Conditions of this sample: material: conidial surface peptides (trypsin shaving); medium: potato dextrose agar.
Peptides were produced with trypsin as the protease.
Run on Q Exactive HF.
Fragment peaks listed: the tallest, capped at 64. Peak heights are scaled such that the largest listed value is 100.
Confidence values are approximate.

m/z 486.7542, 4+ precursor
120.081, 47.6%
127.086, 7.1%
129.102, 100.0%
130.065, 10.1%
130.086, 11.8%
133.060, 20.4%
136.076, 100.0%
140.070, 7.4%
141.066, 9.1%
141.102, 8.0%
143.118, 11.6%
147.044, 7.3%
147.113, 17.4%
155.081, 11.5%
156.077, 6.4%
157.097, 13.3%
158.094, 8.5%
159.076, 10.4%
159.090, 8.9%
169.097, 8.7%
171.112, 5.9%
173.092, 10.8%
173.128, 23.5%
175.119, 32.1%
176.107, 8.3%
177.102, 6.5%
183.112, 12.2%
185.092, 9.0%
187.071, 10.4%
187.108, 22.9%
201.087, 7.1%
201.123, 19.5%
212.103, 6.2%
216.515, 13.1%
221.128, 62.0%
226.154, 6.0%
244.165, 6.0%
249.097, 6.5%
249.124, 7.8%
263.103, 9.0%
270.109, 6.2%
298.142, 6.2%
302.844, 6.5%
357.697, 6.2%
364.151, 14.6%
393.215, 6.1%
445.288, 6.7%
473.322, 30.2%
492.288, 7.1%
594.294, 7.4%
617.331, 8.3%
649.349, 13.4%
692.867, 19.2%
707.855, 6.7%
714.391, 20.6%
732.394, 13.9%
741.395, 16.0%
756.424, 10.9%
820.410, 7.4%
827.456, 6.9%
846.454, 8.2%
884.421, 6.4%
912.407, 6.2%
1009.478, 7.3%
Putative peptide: TFDVPSGGAERAPADKAVR [0.99]
Backbone bonds with an ion: 9 of 18
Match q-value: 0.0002
Neutral mass: 1942.988 Da
Residues whose order the peaks leave open: T1-F2, G7-E10, R11-A12, P13-D15, K16-V18
Assignments:
a(2) 221.13
immonium F 120.08
y(1) 175.12
y(4) 473.32
y(14)(2+) 692.87
y(15)(2+) 741.40
b(3) 364.15
y(15)-18(2+) 732.39
y(13)(2+) 649.35
y(7) 756.42
y(1)-17 158.09
b(2) 249.12
y(9)(2+) 492.29